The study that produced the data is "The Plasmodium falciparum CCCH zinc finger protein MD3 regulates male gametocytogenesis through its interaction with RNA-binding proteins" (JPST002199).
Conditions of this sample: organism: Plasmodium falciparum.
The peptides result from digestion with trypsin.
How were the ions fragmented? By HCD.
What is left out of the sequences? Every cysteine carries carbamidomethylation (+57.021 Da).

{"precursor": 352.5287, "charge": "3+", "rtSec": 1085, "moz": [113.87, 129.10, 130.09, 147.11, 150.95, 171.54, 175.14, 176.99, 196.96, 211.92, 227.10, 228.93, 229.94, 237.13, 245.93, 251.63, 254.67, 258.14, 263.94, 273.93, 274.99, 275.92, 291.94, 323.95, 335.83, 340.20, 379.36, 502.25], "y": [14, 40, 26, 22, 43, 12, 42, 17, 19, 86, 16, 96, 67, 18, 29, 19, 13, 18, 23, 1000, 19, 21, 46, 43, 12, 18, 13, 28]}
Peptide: KEAPKPEEK (confidence 90%)
Calculated mass: 1054.5659 Da; Precursor error: -1.5 ppm; Bonds covered: 3 of 8; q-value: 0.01; Measured neutral mass: 1054.564 Da; Order not fixed by the main ion series: K1-E2, A3-K5, P6-E8
Fragment ions:
m/z 147.11: y1
m/z 502.25: y4
m/z 251.63: y4^2
m/z 258.14: b2
m/z 129.10: y1-H2O
m/z 130.09: y1-NH3